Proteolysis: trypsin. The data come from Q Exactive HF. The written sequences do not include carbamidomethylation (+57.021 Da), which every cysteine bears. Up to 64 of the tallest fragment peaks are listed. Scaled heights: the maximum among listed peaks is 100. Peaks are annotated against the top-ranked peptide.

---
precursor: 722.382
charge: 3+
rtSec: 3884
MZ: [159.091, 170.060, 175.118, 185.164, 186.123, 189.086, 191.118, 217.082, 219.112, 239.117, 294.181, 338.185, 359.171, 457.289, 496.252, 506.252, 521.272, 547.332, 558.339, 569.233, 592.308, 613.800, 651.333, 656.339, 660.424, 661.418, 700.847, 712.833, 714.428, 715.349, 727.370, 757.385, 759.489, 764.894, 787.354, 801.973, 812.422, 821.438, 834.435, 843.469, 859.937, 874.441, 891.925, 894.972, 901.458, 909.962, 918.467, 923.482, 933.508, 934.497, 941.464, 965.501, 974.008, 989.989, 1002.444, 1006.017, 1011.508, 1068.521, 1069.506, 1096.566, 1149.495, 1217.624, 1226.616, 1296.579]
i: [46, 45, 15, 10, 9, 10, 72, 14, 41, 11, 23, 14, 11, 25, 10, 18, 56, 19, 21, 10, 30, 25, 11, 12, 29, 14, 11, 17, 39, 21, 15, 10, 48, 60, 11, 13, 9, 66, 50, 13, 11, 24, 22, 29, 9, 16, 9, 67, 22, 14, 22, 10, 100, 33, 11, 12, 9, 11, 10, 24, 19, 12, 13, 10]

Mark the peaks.
y17²⁺ 974.008
a2 191.118
y16²⁺ 923.482
y14²⁺ 821.438
y13²⁺ 764.894
immonium W 159.091
b2 219.112
y7 714.428
y15²⁺ 894.972
y4 457.289
y5 558.339
y8 843.469
b4-H2O 359.171
y17-NH3²⁺ 965.501
y14-H2O²⁺ 812.422

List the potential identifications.
AFTGFIVERDWEGVTPGRK
Estimated confidence: 90%
Not ruled out: none in contention
Probable co-eluting peptide: WPVEEQDGKYVLEAPGGYK, charge 3, m/z 722.35; its peaks: y5 521.272, y6 592.308, y8 834.435, y9 933.508, y10 1096.566